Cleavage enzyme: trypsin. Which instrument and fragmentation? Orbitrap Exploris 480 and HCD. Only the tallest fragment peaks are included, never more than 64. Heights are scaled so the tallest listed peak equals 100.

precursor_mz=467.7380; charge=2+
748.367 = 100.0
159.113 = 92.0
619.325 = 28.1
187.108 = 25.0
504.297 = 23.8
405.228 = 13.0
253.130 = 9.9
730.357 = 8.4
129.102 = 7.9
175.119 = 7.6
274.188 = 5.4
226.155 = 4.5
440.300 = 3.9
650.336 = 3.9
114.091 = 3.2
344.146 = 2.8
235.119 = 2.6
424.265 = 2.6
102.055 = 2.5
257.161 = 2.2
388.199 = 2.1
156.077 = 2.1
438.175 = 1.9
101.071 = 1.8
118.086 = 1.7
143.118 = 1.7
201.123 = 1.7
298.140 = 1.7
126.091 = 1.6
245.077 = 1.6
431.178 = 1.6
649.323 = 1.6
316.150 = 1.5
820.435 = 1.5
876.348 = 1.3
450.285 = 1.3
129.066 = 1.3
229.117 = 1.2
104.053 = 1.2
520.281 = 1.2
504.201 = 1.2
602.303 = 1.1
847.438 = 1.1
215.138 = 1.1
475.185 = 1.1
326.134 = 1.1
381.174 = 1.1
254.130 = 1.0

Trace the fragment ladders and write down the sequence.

Precursor m/z 467.7380, charge 2+, neutral mass 933.461 Da.

Series: y; read from: C-terminus; start: water plus a proton (19.018):
y1 175.119: +156.101 = R
y2 274.188: +99.069 = V
y3 405.228: +131.040 = M
y4 504.297: +99.069 = V
y5 619.325: +115.028 = D
y6 748.367: +129.042 = E
y7 847.438: +99.071 = V
Remaining mass between the last y ion and MH+: 87.03 = S

We read the b series from the N-terminus, starting from a proton (1.007):
b2 187.108: +186.101 = a gap that fits S + V (order open)
b3 316.150: +129.042 = E
b4 431.178: +115.028 = D

The matching peptide is SVEDVMVR; 933.459 Da is its calculated mass.

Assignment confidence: near certain
Ion assignments: 102.06 imm(E), 104.05 imm(M), 159.11 a2, 175.12 y1, 187.11 b2, 201.12 internal VE-CO, 229.12 internal VE, 245.08 internal ED, 257.16 y2-NH3, 274.19 y2, 298.14 b3-H2O, 316.15 b3, 326.13 internal VED-H2O, 344.15 internal VED, 388.20 y3-NH3, 405.23 y3, 431.18 b4, 475.19 internal EDVM, 504.30 y4, 602.30 y5-NH3, 619.33 y5, 730.36 y6-H2O, 748.37 y6, 847.44 y7